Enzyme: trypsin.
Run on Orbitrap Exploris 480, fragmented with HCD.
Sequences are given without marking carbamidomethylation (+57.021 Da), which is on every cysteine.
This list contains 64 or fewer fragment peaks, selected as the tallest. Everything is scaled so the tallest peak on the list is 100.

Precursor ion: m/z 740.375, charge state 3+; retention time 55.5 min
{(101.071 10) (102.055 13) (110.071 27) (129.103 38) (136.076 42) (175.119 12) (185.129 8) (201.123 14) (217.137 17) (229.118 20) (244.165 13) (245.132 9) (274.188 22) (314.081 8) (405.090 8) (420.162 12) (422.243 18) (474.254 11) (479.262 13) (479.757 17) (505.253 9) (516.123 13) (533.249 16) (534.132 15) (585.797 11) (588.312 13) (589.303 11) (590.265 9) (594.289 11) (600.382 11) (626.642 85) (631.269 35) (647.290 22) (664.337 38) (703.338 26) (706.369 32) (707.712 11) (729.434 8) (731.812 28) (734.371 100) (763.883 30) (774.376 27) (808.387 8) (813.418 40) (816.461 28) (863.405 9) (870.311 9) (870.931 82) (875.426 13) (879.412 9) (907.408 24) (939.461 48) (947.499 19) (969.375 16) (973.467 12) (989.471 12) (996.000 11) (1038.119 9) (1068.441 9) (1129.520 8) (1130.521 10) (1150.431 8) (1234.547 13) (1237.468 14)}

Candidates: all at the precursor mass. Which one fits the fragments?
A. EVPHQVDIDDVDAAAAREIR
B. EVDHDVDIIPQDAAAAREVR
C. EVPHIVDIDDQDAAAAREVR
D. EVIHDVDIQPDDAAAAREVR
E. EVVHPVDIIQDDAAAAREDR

Pick D, EVIHDVDIQPDDAAAAREVR.

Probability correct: 0.99
Marked peaks: immonium Q = 101.071, a(1) = 102.055, immonium H = 110.071, y(1) = 175.119, a(2) = 201.123, b(2) = 229.118, y(2) = 274.188, y(8)²⁺ = 422.243, b(4) = 479.262, y(9)²⁺ = 479.757, y(11)²⁺ = 585.797, b(5) = 594.289, y(17)³⁺ = 626.642, y(18)³⁺ = 664.337, y(13)²⁺ = 706.369, precursor-H2O³⁺ = 734.371, y(14)²⁺ = 763.883, b(7) = 808.387, y(15)²⁺ = 813.418, y(16)²⁺ = 870.931, y(17)²⁺ = 939.461, b(18)²⁺ = 973.467, y(18)²⁺ = 996.000